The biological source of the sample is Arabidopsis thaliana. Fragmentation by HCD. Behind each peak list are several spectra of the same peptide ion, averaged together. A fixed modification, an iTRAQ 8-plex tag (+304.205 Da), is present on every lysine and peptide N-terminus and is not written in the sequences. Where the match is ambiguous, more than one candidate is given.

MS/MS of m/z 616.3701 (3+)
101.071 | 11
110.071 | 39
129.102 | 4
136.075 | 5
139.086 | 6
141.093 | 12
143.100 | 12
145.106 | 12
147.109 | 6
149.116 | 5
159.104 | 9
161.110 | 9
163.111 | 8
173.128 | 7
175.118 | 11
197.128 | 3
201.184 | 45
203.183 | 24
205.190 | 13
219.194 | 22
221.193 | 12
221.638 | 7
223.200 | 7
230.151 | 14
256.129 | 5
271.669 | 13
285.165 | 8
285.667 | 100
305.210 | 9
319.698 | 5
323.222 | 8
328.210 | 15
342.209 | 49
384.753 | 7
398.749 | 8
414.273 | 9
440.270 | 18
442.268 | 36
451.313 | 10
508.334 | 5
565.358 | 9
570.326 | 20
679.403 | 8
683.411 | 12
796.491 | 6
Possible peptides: {"HQLITATVNGGK": "very strong"}
Cleavages seen: 8 of 11
Assigned peaks:
451.313: y1
508.334: y2
565.358: y3
679.403: y4
442.268: b1
221.638: b1++
570.326: b2
285.667: b2++
683.411: b3
342.209: b3++
796.491: b4
398.749: b4++
414.273: a1
101.071: immonium Q
110.071: immonium H
305.210: whole tag